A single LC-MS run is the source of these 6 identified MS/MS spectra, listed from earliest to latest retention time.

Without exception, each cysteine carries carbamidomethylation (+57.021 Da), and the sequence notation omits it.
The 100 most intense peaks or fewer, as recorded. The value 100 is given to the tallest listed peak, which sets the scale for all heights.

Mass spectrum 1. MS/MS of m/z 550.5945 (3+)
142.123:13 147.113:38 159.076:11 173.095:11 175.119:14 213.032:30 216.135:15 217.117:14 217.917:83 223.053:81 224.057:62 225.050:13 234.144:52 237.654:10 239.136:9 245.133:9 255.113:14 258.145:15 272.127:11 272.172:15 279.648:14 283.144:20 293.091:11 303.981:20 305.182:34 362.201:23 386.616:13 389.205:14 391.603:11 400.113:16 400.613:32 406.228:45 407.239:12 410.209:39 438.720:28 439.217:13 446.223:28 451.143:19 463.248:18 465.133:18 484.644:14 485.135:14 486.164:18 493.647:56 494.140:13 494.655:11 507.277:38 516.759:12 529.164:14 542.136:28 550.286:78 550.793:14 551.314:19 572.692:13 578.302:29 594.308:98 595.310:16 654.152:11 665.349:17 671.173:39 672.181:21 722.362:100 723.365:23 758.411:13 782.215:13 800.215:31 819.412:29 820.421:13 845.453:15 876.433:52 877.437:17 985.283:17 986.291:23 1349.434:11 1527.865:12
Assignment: SGLECAGVGPPESHPR (prob. 0.90)
Modifications: only the fixed ones
Theoretical neutral mass: 1648.7628 Da
Backbone bonds with an ion: 7 of 15
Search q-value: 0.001
From protein: Pleckstrin homology domain-containing family B member 1 isoform 1 (plekhb1, X1WF09)
Protein's organism: Danio rerio
Precursor neutral mass: 1648.762 Da
Assigned peaks:
y1	175.119
b3	258.145
y2	272.172
y7++	410.209
y8++	438.720
y10++	516.759
y6	722.362
y6 M+1	723.365
y7	819.412
y7 M+1	820.421
y8	876.433
y8 M+1	877.437

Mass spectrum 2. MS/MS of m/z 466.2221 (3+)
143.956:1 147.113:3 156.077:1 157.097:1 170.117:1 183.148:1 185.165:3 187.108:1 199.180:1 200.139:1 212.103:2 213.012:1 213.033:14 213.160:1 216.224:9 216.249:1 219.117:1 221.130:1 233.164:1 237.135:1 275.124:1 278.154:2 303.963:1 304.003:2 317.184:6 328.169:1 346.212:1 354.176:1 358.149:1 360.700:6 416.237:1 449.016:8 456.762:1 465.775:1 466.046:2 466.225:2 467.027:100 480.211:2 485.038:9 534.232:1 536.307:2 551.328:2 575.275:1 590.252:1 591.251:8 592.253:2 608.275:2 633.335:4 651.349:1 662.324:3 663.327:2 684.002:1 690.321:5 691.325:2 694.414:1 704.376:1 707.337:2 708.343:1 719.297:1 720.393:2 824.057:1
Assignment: RFDDGVVQSDMK (prob. 0.99)
Modifications: none
Theoretical neutral mass: 1395.6453 Da
Backbone bonds with an ion: 7 of 11
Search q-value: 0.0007
From protein: Heat shock cognate 71 kDa protein (hspa8, Q6NYR4)
Protein's organism: Danio rerio
Precursor neutral mass: 1395.644 Da
Assigned peaks:
y1	147.113
y2	278.154
y6++	354.176
p+++	466.225
y4	480.211
b4	534.232
y5-H2O	590.252
b5	591.251
b5 M+1	592.253
y5	608.275
a6	662.324
a6 M+1	663.327
b6	690.321
b6 M+1	691.325
y6	707.337
y6 M+1	708.343

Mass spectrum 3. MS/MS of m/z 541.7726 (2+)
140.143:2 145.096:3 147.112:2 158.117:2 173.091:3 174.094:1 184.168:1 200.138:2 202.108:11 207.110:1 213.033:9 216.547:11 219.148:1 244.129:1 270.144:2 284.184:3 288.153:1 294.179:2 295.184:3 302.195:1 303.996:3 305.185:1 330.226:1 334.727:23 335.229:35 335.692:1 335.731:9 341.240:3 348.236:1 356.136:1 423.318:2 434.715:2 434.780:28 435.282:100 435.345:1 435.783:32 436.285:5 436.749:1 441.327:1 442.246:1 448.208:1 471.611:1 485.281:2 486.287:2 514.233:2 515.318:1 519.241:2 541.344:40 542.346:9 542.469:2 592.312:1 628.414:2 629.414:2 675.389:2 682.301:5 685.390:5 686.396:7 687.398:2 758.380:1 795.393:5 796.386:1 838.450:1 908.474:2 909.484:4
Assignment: SSILYAGEDK (prob. 0.90)
Modifications: none
Theoretical neutral mass: 1081.5292 Da
Backbone bonds with an ion: 6 of 9
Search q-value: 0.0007
From protein: Neurotrimin (ntm, E7FH58)
Protein's organism: Danio rerio
Precursor neutral mass: 1081.531 Da
Assigned peaks:
y1	147.112
y2-H2O	244.129
b3-H2O	270.144
b3	288.153
y4	448.208
y5	519.241
y6	682.301
y7	795.393
y8	908.474

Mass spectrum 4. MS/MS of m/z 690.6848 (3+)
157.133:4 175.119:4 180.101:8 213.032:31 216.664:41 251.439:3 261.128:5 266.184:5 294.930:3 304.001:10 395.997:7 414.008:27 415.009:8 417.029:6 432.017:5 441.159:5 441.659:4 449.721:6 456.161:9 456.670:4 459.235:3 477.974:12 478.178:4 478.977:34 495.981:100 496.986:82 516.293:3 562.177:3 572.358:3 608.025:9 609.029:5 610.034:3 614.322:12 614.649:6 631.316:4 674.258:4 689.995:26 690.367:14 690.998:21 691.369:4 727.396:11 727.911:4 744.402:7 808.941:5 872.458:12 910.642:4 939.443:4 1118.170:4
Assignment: IM[+15.9949]PTQQQQQVQLDAQAAR (prob. 0.90)
Modifications: oxidation on M2
Theoretical neutral mass: 2069.0324 Da
Backbone bonds with an ion: 8 of 17
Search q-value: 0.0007
From protein: Toll-interacting protein (tollip, Q7ZV43)
Protein's organism: Danio rerio
Precursor neutral mass: 2069.033 Da
Assigned peaks:
y1	175.119
b2	261.128
b4	459.235
y5	516.293
y11++	614.322
y6	631.316
y7	744.402
y8	872.458

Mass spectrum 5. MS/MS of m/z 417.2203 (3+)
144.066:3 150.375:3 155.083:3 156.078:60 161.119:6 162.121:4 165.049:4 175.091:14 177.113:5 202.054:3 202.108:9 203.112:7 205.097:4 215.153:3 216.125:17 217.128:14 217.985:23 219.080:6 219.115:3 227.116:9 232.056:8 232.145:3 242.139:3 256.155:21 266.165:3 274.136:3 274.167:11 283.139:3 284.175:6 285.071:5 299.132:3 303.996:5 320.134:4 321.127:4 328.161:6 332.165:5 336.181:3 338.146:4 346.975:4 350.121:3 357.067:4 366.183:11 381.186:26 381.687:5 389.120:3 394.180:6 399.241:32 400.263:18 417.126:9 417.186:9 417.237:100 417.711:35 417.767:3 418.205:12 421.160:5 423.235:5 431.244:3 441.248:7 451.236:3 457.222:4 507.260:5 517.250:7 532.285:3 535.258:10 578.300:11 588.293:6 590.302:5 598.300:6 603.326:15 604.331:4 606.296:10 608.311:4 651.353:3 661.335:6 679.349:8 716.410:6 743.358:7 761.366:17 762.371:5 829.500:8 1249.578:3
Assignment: AM[+15.9949]AMLIATFHK (prob. 0.85); or something unlisted (prob. 0.15)
Modifications: oxidation on M2
Theoretical neutral mass: 1248.6359 Da
Backbone bonds with an ion: 7 of 10
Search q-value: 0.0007
Precursor neutral mass: 1248.639 Da
Assigned peaks:
b2-CH4SO	155.083
y3++	216.125
b2	219.080
y2-H2O	266.165
y2	284.175
b4	421.160
y3	431.244
y4	532.285
y5	603.326
y5 M+1	604.331
y6	716.410
y7	829.500

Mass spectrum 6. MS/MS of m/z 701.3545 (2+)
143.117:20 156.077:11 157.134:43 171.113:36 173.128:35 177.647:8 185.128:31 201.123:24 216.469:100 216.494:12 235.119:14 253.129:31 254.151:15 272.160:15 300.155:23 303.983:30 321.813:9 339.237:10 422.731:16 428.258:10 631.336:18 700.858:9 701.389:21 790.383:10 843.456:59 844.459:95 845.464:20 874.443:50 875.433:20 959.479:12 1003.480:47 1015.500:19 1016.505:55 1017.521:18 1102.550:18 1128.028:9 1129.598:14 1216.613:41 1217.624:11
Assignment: GLEVEGWEVVER (prob. 0.90)
Modifications: none
Theoretical neutral mass: 1400.6936 Da
Backbone bonds with an ion: 5 of 11
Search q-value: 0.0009
From protein: DnaJ homolog subfamily C member 11 (dnajc11b, H9GYR4)
Protein's organism: Danio rerio
Precursor neutral mass: 1400.694 Da
Assigned peaks:
a2	143.117
b2	171.113
a3	272.160
b3	300.155
y5	631.336
y7	874.443
y8	1003.480
y9	1102.550

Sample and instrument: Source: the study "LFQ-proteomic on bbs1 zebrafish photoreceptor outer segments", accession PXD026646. Material from Danio rerio was analysed. Sample conditions: material: photoreceptor outer segments (retina); genotype: wild type sibling; time: adult, 5 months; extract: sucrose gradient enriched outer segments. Proteins were proteolysed with trypsin. Instrument: Q Exactive HF; fragmentation: HCD.